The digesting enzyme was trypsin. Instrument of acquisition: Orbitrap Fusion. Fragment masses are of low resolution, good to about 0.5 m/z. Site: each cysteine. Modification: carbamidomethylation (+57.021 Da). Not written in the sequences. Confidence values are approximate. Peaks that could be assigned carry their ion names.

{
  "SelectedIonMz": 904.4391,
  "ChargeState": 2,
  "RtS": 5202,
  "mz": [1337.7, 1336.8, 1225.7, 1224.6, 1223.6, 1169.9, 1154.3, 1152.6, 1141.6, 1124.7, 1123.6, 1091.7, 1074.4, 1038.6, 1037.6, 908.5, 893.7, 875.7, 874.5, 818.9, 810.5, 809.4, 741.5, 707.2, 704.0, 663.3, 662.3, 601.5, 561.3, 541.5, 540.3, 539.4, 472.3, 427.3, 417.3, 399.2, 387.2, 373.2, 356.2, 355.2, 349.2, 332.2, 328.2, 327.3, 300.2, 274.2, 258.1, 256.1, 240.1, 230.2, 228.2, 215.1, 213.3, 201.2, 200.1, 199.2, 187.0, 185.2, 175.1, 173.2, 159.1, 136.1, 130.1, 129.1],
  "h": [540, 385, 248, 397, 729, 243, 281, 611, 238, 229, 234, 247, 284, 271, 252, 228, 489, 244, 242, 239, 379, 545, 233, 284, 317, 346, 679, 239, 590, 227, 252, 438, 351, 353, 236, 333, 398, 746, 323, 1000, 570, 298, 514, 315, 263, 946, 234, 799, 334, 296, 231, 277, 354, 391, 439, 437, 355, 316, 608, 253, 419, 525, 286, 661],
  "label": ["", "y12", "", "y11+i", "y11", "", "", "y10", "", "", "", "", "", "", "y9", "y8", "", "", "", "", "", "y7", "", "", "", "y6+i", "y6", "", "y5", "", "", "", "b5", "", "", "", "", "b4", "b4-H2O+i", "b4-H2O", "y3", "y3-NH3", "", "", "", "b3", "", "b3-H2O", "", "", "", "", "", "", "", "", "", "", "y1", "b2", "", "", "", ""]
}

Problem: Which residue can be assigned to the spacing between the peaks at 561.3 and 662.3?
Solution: Between the peaks lies a gap of 101.0, matching threonine (T), for which the residue mass is 101.0.

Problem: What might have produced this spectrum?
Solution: {"DGTVVLADEVFTPDSSR": 0.99}

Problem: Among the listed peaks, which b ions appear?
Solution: b2, b3, b4 and b5.

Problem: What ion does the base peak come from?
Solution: The m/z 355.2 peak is b4-H2O, meaning the first 4 residues (DGTV), charge 1+ after loss of water.

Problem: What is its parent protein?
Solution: Phosphoribosylaminoimidazole-succinocarboxamide synthase (purC, A0R4I0), residues 210 to 226.

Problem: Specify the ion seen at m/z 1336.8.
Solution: The signal at m/z 1336.8 corresponds to y12, namely the last 12 residues (LADEVFTPDSSR), charge 1+.